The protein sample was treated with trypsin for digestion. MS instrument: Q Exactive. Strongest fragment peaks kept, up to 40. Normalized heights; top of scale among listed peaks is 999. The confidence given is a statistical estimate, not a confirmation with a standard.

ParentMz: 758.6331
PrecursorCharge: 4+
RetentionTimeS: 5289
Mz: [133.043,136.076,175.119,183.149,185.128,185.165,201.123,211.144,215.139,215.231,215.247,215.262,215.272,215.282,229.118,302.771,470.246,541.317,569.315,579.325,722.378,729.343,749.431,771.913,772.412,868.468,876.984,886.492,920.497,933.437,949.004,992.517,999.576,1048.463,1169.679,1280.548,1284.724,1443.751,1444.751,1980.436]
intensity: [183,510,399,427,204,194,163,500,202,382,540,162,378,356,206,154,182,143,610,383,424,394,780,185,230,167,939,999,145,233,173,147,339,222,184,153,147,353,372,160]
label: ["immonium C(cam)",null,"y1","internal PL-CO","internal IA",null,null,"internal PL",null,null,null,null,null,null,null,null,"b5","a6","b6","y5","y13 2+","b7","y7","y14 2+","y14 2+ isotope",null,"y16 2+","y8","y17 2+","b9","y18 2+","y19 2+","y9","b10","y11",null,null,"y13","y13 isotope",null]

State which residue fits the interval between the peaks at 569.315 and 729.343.
The two peaks differ by 160.028; this matches cysteine (C) with carbamidomethylation, residue mass 160.031.

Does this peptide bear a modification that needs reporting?
Yes, specifically carbamidomethylation on C7 and carbamidomethylation on C17.

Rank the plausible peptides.
#1 GRQAGVC[Carbamidomethyl]FGDSGSPLVC[Carbamidomethyl]NGLIHGIASFVR: 99%